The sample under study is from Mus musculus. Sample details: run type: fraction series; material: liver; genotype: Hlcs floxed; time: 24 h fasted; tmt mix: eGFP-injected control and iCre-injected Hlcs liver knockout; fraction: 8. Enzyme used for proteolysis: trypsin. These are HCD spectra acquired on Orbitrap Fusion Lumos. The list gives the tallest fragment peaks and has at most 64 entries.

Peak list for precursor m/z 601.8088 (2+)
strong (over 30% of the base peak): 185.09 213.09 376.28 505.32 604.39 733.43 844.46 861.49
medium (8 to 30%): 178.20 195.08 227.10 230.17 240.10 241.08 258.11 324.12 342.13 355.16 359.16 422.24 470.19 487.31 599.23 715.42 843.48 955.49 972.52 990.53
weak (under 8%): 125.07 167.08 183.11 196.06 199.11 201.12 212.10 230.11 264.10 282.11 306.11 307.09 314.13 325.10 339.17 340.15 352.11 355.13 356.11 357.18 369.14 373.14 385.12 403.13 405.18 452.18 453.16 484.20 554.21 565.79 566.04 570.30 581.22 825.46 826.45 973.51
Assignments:
- 185.09: a_2
- 195.08: b_2-H2O
- 199.11: int(PE-CO)
- 213.09: b_2
- 227.10: int(PE)
- 230.11: int(EQ-CO)
- 230.17: whole tag
- 240.10: int(EQ-H2O)
- 258.11: int(EQ)
- 314.13: a_3
- 324.12: b_3-H2O
- 339.17: int(QEV-H2O)
- 342.13: b_3
- 355.16: int(PEQ)
- 357.18: int(QEV)
- 376.28: y_1
- 422.24: y_5-H2O(2+)
- 452.18: b_4-H2O
- 453.16: b_4-NH3
- 470.19: b_4
- 484.20: int(PEQE)
- 487.31: y_2-H2O
- 505.32: y_2
- 581.22: b_5-H2O
- 599.23: b_5
- 604.39: y_3
- 715.42: y_4-H2O
- 733.43: y_4
- 843.48: y_5-H2O
- 844.46: y_5-NH3
- 861.49: y_5
- 972.52: y_6-H2O
- 973.51: y_6-NH3
- 990.53: y_6
Ranking:
1) DPEQEVEK(tmt), 0.99
Precursor mass error: +0.1 ppm; Backbone bonds with an ion: 6 of 7; Species: Mus musculus; Order not fixed by the main ion series: D1-P2